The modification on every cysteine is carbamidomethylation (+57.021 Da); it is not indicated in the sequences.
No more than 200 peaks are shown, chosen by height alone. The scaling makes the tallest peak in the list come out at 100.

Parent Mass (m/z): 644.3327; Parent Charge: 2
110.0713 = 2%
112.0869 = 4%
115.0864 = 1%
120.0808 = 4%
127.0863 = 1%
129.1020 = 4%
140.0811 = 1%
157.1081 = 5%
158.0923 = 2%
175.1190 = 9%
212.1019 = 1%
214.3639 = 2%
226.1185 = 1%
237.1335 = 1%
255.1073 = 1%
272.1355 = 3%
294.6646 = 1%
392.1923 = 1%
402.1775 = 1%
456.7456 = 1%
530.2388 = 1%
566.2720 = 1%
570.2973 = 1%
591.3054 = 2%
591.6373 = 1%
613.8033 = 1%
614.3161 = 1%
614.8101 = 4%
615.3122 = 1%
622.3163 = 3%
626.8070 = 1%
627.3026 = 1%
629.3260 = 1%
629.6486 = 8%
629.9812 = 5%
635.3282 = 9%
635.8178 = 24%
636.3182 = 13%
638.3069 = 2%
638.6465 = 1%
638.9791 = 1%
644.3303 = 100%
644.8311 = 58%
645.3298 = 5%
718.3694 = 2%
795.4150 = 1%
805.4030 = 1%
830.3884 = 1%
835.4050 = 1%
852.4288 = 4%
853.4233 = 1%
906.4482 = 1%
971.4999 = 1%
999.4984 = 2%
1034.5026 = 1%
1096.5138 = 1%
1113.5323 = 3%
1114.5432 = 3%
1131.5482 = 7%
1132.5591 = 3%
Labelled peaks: y(1) 175.12, y(7) 718.37, y(8) 805.40, y(9) 906.45, y(10) 1034.50, y(11) 1131.55, y(11)++ 566.27, b(5) 570.30, b(8) 795.42, b(9) 852.43, b(10) 999.50, b(11) 1113.53, y(1)-H2O 157.11, y(1)-NH3 158.09, y(2)-NH3 272.14, y(11)-NH3 1114.54, b(2)-NH3 237.13, b(9)-NH3 835.41, b(11)-NH3 1096.51, a(10) 971.50, precursor-H2O++ 635.33, precursor-NH3++ 635.82, precursor++ 644.33, int PQ 226.12, R-NH3 immonium 112.09, F immonium 120.08, precursor-NH3++ M+1 636.32, precursor++ M+1 644.83, precursor++ M+2 645.33, y(11) M+1 1132.56
Putative IDs:
* RPQTSPGAGFNR - almost certain
Modifications: none; Calculated monoisotopic mass: 1286.6480 Da; Mass error: +2.2 ppm; Intensity explained: 84%; Backbone bonds with an ion: 9 of 11; Source protein: Uncharacterized protein (DPMN_034226, A0A9D4M8K8); Position in protein: 214-225; Measured neutral mass: 1286.651 Da; Order not fixed by the main ion series: P6-A8

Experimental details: The sample derives from Dreissena polymorpha. Digested with trypsin. The instrument was Q Exactive.